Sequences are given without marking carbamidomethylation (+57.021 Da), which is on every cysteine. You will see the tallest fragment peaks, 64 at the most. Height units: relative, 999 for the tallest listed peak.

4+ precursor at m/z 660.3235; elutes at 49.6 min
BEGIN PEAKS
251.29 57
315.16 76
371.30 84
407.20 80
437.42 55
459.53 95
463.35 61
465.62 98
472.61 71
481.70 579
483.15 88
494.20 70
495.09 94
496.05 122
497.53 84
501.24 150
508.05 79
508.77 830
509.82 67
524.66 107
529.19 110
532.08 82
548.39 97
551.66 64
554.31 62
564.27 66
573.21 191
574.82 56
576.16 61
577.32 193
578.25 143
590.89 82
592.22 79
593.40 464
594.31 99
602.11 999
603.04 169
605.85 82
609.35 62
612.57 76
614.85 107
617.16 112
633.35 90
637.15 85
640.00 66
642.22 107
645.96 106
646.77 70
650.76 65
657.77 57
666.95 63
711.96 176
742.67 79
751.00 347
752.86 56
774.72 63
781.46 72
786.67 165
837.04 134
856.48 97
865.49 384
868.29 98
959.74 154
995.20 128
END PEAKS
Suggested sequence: GVYSNEAGMGTAPIAHSTATVDHPVR
Assignment confidence: 90%
PTMs: none | Error: +1.6 ppm | Matched intensity: 21% | Bond coverage: 9 of 25 | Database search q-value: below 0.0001 | Protein's organism: Filifactor alocis | Observed mass: 2637.265 Da | Residues whose order the peaks leave open: G1-S4, N5-E6, G8-M9, P13-I14, A15-H23, P24-R26
Ions assigned:
y3: 371.30
b4: 407.20
y14^3: 501.24
b13-H2O^2: 609.35
b6-NH3: 633.35
y12^2: 645.96
y14^2: 751.00
y15^2: 786.67
y16^2: 837.04
y17^2: 865.49
y19^2: 959.74
y20^2: 995.20

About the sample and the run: The specimen is from Filifactor alocis. The study compares the whole proteomes of a Filifactor alocis reference strain and nine clinical oral isolates by label-free quantification, in triplicate cultures per strain. Strains carrying the RTX toxin gene ftxA are compared with strains lacking it. The sample: material: cells; medium: fastidious anaerobe agar; time: 3 days; extract: tryptic digest (PreOmics iST). The peptides come from proteins digested with trypsin. MS/MS on Orbitrap Fusion, fragmentation by HCD. The fragment scans are low resolution (about ±0.5 m/z).